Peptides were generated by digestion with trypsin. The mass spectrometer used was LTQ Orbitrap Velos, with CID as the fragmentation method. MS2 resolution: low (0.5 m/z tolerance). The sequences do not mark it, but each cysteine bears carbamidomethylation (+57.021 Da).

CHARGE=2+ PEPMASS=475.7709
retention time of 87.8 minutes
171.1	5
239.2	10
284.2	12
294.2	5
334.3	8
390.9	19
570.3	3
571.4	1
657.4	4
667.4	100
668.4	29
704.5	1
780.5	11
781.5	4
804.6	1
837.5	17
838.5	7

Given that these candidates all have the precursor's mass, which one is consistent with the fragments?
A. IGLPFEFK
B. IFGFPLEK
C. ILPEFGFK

Best fit: A

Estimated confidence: 0.99
Fragment assignments: b2 171.1, b3 284.2, y2 294.2, y5(2+) 334.3, y6(2+) 390.9, y4 570.3, y4+i 571.4, b6 657.4, y5 667.4, y5+i 668.4, y6 780.5, y6+i 781.5, b7 804.6, y7 837.5, y7+i 838.5